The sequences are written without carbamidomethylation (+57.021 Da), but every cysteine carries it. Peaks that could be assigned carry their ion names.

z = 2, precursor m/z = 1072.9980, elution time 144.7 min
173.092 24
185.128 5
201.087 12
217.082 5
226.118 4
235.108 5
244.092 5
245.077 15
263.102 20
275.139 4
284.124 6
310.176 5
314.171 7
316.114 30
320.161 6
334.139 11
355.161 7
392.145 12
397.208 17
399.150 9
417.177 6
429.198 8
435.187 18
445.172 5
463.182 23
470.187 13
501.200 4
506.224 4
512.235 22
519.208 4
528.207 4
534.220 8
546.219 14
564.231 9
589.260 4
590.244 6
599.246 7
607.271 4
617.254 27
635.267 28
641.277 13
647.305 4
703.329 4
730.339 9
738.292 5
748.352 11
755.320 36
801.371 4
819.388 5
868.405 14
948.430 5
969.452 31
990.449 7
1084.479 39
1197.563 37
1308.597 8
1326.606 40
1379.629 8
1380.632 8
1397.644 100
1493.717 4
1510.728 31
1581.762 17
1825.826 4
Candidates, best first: unassigned
Precursor neutral mass: 2143.981 Da

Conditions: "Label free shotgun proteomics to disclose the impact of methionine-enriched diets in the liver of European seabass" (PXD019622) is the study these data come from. Organism of origin: Dicentrarchus labrax. Experimental condition: material: liver; time: 85 days of feeding. The proteins underwent trypsin digestion. Instrument: Q Exactive.